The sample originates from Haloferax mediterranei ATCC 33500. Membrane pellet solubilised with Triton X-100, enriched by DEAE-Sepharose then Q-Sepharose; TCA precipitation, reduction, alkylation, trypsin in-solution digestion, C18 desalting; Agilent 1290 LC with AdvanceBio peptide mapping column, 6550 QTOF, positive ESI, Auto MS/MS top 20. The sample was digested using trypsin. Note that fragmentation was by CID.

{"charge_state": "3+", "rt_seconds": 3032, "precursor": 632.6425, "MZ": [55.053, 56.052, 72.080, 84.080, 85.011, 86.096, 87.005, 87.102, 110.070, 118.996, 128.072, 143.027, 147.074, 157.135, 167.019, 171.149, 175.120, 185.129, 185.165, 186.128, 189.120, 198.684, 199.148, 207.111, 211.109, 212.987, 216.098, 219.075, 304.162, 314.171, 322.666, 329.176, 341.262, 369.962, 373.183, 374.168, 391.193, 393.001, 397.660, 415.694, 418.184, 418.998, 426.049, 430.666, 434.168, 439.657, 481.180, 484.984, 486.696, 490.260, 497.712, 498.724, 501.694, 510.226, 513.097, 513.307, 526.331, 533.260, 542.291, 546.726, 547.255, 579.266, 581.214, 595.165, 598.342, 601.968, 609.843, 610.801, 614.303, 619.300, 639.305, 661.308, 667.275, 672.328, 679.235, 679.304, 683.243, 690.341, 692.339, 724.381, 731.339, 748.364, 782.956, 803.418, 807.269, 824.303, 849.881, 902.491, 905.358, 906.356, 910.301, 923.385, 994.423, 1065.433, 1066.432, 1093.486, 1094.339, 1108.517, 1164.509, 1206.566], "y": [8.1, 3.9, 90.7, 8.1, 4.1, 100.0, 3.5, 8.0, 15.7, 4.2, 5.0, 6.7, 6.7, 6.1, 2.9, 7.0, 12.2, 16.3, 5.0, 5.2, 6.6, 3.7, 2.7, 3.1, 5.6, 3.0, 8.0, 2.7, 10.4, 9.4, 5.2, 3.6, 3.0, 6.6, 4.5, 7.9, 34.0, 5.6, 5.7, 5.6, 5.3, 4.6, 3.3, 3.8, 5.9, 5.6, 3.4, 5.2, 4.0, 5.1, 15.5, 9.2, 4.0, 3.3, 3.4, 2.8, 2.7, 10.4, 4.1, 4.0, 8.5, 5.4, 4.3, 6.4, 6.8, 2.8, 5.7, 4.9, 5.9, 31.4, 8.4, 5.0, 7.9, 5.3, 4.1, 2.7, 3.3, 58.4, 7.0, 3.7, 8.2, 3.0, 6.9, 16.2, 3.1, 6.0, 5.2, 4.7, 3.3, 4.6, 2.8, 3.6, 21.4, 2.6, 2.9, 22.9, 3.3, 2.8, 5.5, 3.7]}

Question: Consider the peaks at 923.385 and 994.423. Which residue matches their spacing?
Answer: The difference is 71.038, which corresponds to alanine (A), residue mass 71.037.

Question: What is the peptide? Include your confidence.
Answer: VVNNHDDEAVLAEVSER
Probability correct: 0.99

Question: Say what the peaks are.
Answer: imm(V) (72.08), imm(L/I) (86.10), imm(H) (110.07), internal-LA-CO (157.14), a2 (171.15), y1 (175.12), internal-LA (185.13), b2 (199.15), y2 (304.16), internal-LAE (314.17), y3-H2O (373.18), y3-NH3 (374.17), y3 (391.19), internal-NNHD (481.18), y4 (490.26), b9²⁺ (497.71), b10²⁺ (547.26), y5 (619.30), b12²⁺ (639.31), b6-H2O (661.31), y6-H2O (672.33), b6 (679.30), y6 (690.34), y7 (803.42), y8 (902.49), b8-H2O (905.36), b8-NH3 (906.36), b8 (923.39), b9 (994.42), b10 (1093.49), b11 (1206.57)

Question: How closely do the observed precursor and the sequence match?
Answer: theoretical_mz=632.6413; error=+1.9 ppm.